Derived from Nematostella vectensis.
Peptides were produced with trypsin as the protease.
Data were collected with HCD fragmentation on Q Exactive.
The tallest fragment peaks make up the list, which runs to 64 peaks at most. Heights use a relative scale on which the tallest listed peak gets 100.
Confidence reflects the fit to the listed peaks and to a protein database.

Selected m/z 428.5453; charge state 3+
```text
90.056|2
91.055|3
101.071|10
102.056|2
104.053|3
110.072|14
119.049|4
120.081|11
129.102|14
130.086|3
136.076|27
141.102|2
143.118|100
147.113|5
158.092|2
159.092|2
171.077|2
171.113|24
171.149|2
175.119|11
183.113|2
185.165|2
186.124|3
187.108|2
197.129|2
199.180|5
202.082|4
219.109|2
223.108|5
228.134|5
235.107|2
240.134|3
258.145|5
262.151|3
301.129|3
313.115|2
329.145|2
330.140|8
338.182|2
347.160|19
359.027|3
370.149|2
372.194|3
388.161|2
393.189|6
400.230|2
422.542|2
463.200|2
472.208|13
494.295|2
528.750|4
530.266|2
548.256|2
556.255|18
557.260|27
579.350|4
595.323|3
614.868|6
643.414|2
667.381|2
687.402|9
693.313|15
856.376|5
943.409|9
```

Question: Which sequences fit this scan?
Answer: {"GLGLSYHYSMR": "99%"}

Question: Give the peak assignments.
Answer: 104.053 -> immonium M, 110.072 -> immonium H, 136.076 -> immonium Y, 143.118 -> a2, 158.092 -> y1-NH3, 171.113 -> b2, 175.119 -> y1, 228.134 -> b3, 240.134 -> GLS-H2O internal, 258.145 -> GLS internal, 301.129 -> YH internal, 347.160 -> y5(2+), 370.149 -> SYH-H2O internal, 388.161 -> SYH internal, 393.189 -> y3, 422.542 -> precursor-H2O(3+), 463.200 -> y7-H2O(2+), 472.208 -> y7(2+), 528.750 -> y8(2+), 548.256 -> y9-H2O(2+), 556.255 -> y4, 557.260 -> y9(2+), 693.313 -> y5, 856.376 -> y6, 943.409 -> y7